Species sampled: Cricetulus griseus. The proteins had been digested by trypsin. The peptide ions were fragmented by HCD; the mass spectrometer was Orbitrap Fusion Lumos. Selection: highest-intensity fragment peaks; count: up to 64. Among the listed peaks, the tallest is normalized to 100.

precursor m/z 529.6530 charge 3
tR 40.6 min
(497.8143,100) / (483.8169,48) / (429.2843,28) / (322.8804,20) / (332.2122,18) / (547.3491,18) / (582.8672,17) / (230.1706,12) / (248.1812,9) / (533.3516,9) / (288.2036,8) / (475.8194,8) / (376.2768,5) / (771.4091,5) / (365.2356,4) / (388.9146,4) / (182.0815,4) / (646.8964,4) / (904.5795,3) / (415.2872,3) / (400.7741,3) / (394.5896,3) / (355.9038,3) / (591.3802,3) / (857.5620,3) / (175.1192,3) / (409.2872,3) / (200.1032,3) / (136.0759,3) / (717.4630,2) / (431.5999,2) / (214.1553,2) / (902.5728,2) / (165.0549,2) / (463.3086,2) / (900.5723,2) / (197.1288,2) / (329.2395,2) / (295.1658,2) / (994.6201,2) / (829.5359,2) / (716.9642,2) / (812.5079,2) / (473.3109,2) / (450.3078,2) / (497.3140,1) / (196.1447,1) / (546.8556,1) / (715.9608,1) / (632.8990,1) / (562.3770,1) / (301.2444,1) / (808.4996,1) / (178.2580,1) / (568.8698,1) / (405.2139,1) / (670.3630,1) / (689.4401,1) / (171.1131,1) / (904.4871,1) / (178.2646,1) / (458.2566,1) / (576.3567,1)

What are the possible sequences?
[TMT6plex]-VK[TMT6plex]GGGHVAQIY
Estimated confidence: very high
Runners-up: none found

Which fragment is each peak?
Imm-Y (136.0759) | internal VA (171.1131) | y1 (182.0815) | internal AQ (200.1032) | whole tag (230.1706) | y2 (295.1658) | a1 (301.2444) | b1 (329.2395) | b4^2 (400.7741) | y3-H2O (405.2139) | internal K[TMT6plex]G (415.2872) | b5^2 (429.2843) | b6^2 (497.8143) | b7^2 (547.3491) | b8^2 (582.8672) | b9^2 (646.8964) | b5 (857.5620) | b6 (994.6201)